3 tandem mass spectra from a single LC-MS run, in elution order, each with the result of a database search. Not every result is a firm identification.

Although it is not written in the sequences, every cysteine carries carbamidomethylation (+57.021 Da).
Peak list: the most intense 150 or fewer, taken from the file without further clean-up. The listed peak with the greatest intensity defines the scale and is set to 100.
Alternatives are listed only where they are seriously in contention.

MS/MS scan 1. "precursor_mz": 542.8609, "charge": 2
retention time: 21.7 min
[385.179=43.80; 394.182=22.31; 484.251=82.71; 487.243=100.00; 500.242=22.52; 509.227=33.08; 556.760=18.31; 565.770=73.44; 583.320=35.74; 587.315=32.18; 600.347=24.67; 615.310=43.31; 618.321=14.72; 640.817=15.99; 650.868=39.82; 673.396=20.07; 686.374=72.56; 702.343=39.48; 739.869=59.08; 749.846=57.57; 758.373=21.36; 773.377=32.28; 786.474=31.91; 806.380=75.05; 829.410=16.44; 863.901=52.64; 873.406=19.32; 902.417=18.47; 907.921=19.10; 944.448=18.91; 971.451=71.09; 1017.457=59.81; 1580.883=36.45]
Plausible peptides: no peptide assigned

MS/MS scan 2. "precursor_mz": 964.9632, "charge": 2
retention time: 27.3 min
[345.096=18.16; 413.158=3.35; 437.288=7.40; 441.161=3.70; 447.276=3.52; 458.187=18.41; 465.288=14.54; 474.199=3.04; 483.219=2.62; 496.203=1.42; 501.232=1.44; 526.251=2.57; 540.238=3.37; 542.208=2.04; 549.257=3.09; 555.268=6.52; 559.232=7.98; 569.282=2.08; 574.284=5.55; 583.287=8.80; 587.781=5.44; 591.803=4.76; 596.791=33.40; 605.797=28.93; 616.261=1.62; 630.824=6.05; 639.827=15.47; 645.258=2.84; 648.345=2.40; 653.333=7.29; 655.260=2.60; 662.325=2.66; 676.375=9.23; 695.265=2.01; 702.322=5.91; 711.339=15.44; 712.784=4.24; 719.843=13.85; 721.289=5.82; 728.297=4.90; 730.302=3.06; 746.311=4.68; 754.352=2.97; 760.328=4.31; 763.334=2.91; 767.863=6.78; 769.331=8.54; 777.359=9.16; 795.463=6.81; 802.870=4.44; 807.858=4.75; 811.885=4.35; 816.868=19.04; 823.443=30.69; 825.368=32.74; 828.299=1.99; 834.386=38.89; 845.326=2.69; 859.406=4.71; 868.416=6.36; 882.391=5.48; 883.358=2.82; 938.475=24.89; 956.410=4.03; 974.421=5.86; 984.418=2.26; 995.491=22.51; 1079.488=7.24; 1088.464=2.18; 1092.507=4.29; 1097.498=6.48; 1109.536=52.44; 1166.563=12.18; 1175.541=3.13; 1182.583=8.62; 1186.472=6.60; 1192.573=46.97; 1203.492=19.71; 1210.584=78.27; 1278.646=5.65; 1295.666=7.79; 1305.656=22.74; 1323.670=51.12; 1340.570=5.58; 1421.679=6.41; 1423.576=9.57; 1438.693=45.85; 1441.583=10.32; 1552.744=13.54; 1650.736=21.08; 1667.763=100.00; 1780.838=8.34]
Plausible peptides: no peptide assigned

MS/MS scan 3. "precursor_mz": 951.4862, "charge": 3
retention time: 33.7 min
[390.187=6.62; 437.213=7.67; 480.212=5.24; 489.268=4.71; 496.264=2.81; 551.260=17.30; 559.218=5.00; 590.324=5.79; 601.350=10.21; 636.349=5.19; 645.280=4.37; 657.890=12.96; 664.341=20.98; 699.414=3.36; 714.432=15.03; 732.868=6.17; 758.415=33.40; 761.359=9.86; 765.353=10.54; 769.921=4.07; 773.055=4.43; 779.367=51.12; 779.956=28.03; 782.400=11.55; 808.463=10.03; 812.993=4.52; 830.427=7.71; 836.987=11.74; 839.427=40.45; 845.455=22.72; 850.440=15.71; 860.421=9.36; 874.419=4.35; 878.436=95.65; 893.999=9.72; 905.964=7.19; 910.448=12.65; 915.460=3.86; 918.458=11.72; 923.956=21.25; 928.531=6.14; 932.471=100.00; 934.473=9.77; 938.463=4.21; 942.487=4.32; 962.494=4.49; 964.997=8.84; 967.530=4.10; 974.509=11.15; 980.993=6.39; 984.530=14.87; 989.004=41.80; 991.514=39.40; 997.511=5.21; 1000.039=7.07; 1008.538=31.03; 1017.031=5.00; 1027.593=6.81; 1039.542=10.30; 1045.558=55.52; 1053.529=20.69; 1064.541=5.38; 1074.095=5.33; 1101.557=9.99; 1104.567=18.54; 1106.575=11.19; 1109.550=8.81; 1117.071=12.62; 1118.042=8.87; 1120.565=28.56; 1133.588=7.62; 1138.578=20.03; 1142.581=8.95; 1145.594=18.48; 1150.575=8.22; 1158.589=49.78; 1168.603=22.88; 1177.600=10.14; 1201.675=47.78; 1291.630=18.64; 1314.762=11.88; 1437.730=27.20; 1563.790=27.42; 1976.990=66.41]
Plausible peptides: no peptide assigned

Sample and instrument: The sample was prepared from Arabidopsis thaliana. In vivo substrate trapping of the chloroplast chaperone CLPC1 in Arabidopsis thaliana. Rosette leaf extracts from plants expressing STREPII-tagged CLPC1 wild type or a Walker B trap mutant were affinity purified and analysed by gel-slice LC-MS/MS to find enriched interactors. The digest was prepared with trypsin. Instrument for these spectra: Q Exactive.